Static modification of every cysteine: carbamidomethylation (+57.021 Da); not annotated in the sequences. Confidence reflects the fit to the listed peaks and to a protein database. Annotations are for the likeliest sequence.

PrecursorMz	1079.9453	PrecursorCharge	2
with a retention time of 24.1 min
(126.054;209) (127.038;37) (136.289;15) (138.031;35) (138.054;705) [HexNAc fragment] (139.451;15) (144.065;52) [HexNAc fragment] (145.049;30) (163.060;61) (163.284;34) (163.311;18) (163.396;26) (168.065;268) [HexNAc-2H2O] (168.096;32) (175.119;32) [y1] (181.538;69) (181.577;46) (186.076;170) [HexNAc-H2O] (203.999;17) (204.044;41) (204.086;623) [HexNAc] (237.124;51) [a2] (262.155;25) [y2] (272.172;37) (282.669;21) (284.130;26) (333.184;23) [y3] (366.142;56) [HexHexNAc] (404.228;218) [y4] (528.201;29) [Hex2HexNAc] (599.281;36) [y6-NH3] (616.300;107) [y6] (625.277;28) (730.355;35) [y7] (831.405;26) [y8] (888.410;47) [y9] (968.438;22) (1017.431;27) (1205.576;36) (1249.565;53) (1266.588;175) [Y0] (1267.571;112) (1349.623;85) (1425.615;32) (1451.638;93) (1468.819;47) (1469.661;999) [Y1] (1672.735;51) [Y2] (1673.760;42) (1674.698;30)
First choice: TYN(HexNAc2Hex3)GTNPDAASR (0.90)
Modifications: an N-glycan of composition HexNAc2Hex3 on N3
Calculated monoisotopic mass: 2157.8809 Da
Backbone bonds with an ion: 8 of 11
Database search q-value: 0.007
Protein match: Tetraspanin-3 (TSPAN3, O60637)
Position in protein: 125-136
Species: Homo sapiens
Observed mass: 2157.876 Da
Stretches of unproven order: T1-N3, P7-D8

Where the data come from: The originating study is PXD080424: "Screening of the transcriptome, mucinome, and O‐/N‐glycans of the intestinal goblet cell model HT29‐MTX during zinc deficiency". Origin (species): Homo sapiens. Cleaved with trypsin. Instrument: Orbitrap Eclipse, HCD.